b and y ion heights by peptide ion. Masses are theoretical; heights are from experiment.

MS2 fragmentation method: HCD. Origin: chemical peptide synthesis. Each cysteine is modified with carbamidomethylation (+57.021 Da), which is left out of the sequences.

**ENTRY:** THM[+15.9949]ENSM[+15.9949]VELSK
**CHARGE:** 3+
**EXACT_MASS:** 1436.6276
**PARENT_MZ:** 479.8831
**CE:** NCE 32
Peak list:
147.113|284 [y1]; 234.145|692 [y2]; 239.114|546 [b2]; 258.100|18 [b4^2]; 288.174|39 [y5^2]; 315.121|83 [b5^2]
347.229|581 [y3]; 358.637|208 [b6^2]; 361.691|50 [y6^2]; 386.149|169 [b3]; 405.207|61 [y7^2]; 432.155|27 [b7^2]
476.271|734 [y4]; 481.689|7 [b8^2]; 515.192|234 [b4]; 575.340|999 [y5]; 629.235|241 [b5]; 646.268|15 [b11^2]
716.267|210 [b6]; 722.375|151 [y6]; 809.407|70 [y7]; 863.302|90 [b7]; 962.371|6 [b8]; 1091.413|12 [b9]
//

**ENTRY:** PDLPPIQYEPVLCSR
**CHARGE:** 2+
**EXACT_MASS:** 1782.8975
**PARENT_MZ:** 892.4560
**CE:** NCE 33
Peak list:
175.119|19 [y1]; 213.087|179 [b2]; 262.151|16 [y2]; 326.171|81 [b3]; 422.182|29 [y3]; 423.224|47 [b4]
520.277|22 [b5]; 535.266|24 [y4]; 633.361|15 [b6]; 681.348|50 [y11^2]; 729.874|999 [y12^2]; 731.387|192 [y6]
761.419|20 [b7]; 786.416|5 [y13^2]; 860.429|87 [y7]; 924.483|17 [b8]; 1023.493|160 [y8]; 1151.551|123 [y9]
1264.635|43 [y10]; 1361.688|211 [y11]; 1458.741|97 [y12]
//

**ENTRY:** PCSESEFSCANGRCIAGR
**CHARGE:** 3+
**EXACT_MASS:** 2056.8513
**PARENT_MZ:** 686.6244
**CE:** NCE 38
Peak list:
175.119|413 [y1]; 232.140|210 [y2]; 258.091|270 [b2]; 303.178|152 [y3]; 395.211|53 [y7^2]; 487.751|58 [y9^2]
576.292|161 [y5]; 611.282|218 [y11^2]; 684.817|440 [y12^2]; 749.338|228 [y13^2]; 792.854|446 [y14^2]; 857.375|345 [y15^2]
900.891|999 [y16^2]; 980.907|684 [y17^2]
//

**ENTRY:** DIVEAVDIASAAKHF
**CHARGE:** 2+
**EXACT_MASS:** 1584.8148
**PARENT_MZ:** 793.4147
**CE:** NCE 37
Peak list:
166.086|24 [y1]; 229.118|999 [b2]; 303.145|443 [y2]; 328.187|274 [b3]; 431.240|120 [y3]; 457.229|184 [b4]
480.251|8 [y9^2]; 502.277|78 [y4]; 528.266|127 [b5]; 529.785|7 [y10^2]; 565.304|14 [y11^2]; 573.314|54 [y5]
627.335|26 [b6]; 629.825|9 [y12^2]; 642.346|12 [b13^2]; 660.346|101 [y6]; 679.359|8 [y13^2]; 731.383|125 [y7]
742.362|16 [b7]; 844.468|76 [y8]; 959.495|121 [y9]; 1058.563|75 [y10]; 1129.600|69 [y11]; 1258.643|43 [y12]
1357.711|10 [y13]
//